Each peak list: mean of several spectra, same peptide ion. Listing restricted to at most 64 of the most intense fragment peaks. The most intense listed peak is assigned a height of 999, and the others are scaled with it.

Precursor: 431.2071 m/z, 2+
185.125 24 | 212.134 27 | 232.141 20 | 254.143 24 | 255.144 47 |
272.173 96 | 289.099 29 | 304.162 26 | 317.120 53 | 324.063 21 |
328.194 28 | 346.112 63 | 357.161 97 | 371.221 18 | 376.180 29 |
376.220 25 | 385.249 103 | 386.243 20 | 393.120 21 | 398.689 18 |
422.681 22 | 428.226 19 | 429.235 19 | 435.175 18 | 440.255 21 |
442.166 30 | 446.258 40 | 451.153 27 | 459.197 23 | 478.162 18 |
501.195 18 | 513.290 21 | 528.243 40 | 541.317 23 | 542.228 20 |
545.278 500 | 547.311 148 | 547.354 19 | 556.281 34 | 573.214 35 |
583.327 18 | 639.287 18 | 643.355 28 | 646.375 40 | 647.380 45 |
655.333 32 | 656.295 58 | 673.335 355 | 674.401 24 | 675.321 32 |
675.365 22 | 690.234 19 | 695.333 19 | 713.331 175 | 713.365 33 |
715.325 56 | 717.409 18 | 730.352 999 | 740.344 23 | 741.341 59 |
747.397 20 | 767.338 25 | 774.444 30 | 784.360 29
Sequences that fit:
* MGQC[Carbamidomethyl]LPR (firm)
Chemical formula: C34H60N12O10S2 | Cleavages seen: 4 of 6 | Source protein: Anthocyanidin 3-O-glucosyltransferase (BZ1, P16166)
Explained peaks: y6 (730.35); y4 (545.28); y5 (673.34); y6-NH3 (713.33); y3 (385.25); GQC[Carbamidomethyl] internal (346.11); b3 (317.12); y2-NH3 (255.14); b5-NH3 (573.21); GQC[Carbamidomethyl]L internal (459.20)

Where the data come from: The sample was obtained from Zea mays. Fragmented using CID.